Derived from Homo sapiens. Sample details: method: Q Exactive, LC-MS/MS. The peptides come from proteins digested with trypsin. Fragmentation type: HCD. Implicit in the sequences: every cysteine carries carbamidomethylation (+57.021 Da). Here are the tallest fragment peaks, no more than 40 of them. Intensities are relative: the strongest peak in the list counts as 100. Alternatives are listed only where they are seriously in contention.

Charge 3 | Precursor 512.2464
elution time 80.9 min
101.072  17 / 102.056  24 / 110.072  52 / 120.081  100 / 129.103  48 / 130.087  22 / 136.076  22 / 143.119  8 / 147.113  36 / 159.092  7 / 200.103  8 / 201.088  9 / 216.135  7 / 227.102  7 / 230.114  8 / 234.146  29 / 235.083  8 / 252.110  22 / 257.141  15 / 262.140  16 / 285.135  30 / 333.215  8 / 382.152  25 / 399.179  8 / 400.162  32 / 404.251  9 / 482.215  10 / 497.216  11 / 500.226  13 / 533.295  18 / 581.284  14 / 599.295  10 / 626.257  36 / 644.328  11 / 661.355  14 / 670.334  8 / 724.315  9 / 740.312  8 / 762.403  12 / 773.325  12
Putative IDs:
* HFDPEFTQEAVSK: near certain, 99%
Mods: none
Calculated monoisotopic mass: 1533.7100 Da
Backbone bonds with an ion: 11 of 12
Protein's organism: Homo sapiens
Measured neutral mass: 1533.717 Da
Residues whose order the peaks leave open: H1-F2
Annotation:
101.072  17 Imm-Q / 102.056  24 Imm-E / 110.072  52 Imm-H / 120.081  100 Imm-F / 129.103  48 y1-18 / 130.087  22 y1-17 / 136.076  22 unknown / 143.119  8 unknown / 147.113  36 y1 / 159.092  7 unknown / 200.103  8 unknown / 201.088  9 int(EA) / 216.135  7 y2-18 / 227.102  7 int(PE) / 230.114  8 int(TQ) / 234.146  29 y2 / 235.083  8 unknown / 252.110  22 unknown / 257.141  15 a2 / 262.140  16 unknown / 285.135  30 b2 / 333.215  8 y3 / 382.152  25 b3-18 / 399.179  8 unknown / 400.162  32 b3 / 404.251  9 y4 / 482.215  10 unknown / 497.216  11 b4 / 500.226  13 unknown / 533.295  18 y5 / 581.284  14 unknown / 599.295  10 unknown / 626.257  36 b5 / 644.328  11 y6-17 / 661.355  14 y6 / 670.334  8 unknown / 724.315  9 unknown / 740.312  8 unknown / 762.403  12 y7 / 773.325  12 b6